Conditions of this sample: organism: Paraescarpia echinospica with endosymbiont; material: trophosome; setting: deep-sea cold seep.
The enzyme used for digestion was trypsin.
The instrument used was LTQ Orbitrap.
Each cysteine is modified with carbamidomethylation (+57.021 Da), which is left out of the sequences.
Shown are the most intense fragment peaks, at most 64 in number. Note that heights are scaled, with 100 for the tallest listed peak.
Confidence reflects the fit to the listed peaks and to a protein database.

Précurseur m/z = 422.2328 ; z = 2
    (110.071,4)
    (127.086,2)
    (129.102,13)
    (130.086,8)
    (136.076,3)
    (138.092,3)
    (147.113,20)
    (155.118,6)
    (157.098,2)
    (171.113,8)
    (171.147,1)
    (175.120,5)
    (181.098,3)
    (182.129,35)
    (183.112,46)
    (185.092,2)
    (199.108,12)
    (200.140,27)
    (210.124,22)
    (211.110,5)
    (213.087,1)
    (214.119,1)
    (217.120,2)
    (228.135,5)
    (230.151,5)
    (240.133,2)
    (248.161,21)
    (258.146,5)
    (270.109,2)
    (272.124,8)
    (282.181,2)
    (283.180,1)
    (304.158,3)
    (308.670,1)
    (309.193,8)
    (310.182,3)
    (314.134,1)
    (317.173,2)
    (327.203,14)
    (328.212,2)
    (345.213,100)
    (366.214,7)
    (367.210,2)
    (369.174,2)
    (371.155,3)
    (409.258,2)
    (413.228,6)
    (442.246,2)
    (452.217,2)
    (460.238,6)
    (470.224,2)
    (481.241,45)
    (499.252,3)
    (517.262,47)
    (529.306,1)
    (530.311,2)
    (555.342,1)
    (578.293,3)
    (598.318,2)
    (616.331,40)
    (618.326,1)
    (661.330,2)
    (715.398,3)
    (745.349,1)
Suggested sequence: QVVGDPTK
ID confidence: firm, 99%
Competing matches: none in contention
Mods: none
Theoretical neutral mass: 842.4498 Da
Precursor error: +1.5 ppm
Bond coverage: 7 of 7
Neutral mass: 842.451 Da
Order not fixed by the main ion series: none
Annotated peaks: y1-18 129.102 | y1-17 130.086 | y1 147.113 | int. VG 157.098 | int. PT-28 171.113 | int. PT-18 181.098 | int. DP-28 185.092 | int. PT 199.108 | a2 200.140 | b2-18 210.124 | b2-17 211.110 | int. DP 213.087 | b2 228.135 | y2-18 230.151 | y2 248.161 | int. GDP 270.109 | int. VGD 272.124 | y6^2+ 308.670 | b3-18 309.193 | int. DPT 314.134 | b3 327.203 | y3 345.213 | b4-18 366.214 | int. VGDP 369.174 | int. GDPT 371.155 | p-18^2+ 413.228 | y4 460.238 | b5-18 481.241 | b5 499.252 | y5 517.262 | b6-18 578.293 | y6-18 598.318 | y6 616.331 | y7 715.398